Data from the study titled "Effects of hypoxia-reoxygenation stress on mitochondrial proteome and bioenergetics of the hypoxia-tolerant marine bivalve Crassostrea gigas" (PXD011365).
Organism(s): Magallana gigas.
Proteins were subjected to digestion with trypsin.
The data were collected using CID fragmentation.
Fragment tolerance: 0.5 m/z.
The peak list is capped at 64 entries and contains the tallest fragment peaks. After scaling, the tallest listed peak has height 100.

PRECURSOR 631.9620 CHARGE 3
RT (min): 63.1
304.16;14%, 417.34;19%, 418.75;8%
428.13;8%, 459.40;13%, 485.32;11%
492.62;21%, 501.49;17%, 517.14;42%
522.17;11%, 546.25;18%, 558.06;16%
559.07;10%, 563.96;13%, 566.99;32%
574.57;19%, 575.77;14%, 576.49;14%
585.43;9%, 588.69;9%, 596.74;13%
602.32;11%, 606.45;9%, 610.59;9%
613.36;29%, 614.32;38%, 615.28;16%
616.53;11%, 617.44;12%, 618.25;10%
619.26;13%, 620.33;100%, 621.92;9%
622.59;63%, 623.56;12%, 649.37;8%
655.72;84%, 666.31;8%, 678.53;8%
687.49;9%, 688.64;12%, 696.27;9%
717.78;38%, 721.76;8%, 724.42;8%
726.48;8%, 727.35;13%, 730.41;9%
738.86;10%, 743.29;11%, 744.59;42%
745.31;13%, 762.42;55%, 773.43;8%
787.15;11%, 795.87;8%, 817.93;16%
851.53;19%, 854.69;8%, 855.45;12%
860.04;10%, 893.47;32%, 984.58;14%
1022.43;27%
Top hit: QMKDQIQEMESELER
Certainty: very high
Modified residues: none; Monoisotopic mass: 1892.8608 Da; Matched intensity: 38%; Measured neutral mass: 1892.864 Da; Residues whose order the peaks leave open: Q1-M2, K3-I6, E10-S11, E14-R15
Fragment matches: {"y2": 304.16, "y3": 417.34, "b4-H2O": 485.32, "b8 2+": 501.49, "y4": 546.25, "b9 2+": 566.99, "b5-H2O": 613.36, "b5-NH3": 614.32, "b5-NH3 isotope": 615.28, "b10-H2O 2+": 622.59, "b6-H2O": 726.48, "b6-NH3": 727.35, "b6": 744.59, "y6": 762.42, "b13 2+": 795.87, "y13 2+": 817.93, "y7": 893.47, "y8": 1022.43}